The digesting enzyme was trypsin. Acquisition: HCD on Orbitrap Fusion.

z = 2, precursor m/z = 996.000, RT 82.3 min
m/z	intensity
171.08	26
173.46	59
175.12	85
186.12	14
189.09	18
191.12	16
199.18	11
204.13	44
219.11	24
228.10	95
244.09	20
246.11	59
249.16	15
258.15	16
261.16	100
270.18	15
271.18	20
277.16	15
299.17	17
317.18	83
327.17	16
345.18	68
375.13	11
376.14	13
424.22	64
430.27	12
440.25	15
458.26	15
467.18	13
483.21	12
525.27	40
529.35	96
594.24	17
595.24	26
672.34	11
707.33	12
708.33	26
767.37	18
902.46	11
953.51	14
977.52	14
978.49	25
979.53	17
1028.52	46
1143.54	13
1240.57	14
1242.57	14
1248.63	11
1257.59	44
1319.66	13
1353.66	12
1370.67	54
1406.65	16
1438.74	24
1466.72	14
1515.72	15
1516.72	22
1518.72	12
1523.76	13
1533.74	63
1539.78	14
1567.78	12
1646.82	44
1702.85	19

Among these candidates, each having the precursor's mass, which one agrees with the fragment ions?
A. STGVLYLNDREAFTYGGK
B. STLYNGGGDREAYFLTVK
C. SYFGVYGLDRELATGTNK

Pick A, STGVLYLNDREAFTYGGK.

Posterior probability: 99%
Peak labels: 171.08 is b2-H2O+ | 186.12 is y2-H2O+ | 189.09 is b2+ | 191.12 is internal-AF-CO | 204.13 is y2+ | 219.11 is internal-AF | 228.10 is b3-H2O+ | 246.11 is b3+ | 249.16 is internal-LY-CO | 258.15 is internal-TGV | 261.16 is y3+ | 270.18 is internal-GVL | 277.16 is internal-LY | 317.18 is a4+ | 327.17 is b4-H2O+ | 345.18 is b4+ | 424.22 is y4+ | 430.27 is a5+ | 440.25 is b5-H2O+ | 458.26 is b5+ | 525.27 is y5+ | 672.34 is y6+ | 767.37 is y13++ | 1028.52 is y9+ | 1143.54 is y10+ | 1240.57 is y11-NH3+ | 1248.63 is b11+ | 1257.59 is y11+ | 1319.66 is b12+ | 1370.67 is y12+ | 1438.74 is a13+ | 1466.72 is b13+ | 1515.72 is y13-H2O+ | 1516.72 is y13-NH3+ | 1533.74 is y13+ | 1539.78 is a14+ | 1567.78 is b14+ | 1646.82 is y14+